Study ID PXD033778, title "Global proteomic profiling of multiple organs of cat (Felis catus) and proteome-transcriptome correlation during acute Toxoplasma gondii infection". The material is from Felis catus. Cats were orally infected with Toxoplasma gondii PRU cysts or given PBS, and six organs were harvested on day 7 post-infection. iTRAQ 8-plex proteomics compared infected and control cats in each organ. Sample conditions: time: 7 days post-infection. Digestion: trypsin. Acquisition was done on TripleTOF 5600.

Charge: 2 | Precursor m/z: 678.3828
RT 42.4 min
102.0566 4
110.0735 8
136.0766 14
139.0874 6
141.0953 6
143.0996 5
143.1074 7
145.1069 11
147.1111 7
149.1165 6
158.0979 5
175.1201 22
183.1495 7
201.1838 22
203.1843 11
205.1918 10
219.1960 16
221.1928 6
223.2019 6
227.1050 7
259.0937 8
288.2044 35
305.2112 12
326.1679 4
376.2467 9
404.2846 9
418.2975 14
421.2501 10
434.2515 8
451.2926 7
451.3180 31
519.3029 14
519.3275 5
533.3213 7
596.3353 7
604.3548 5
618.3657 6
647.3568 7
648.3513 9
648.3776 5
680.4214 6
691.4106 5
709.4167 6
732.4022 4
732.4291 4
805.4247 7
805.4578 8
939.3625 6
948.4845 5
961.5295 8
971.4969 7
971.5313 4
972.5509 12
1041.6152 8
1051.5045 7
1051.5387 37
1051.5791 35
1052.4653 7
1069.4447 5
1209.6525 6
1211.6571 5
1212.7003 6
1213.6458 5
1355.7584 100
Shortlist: {"(+304.21)-GFSIPEVFR": "90%"}
PTMs: an iTRAQ 8-plex tag on the N-terminus | Chemical formula: C57[13C]7H98N15[15N]O16 | Theoretical neutral mass: 1354.7552 Da | Precursor mass error: -3.1 ppm | Explained intensity: 25% | Cleavages seen: 4 of 8 | Protein: Chloride intracellular channel protein (CLIC1, A0ABI7Y7D5) | Location: 185-193 | Species: Felis catus | Order taken from the database: G1-S3, P5-E6, V7-F8
Assigned peaks: prec+ at 1355.7584; y1+ at 175.1201; tag ion at 305.2112; y3+ at 421.2501; b3+ at 596.3353; y5+ at 647.3568; b4+ at 709.4167; b4-H2O+ at 691.4106; imm E at 102.0566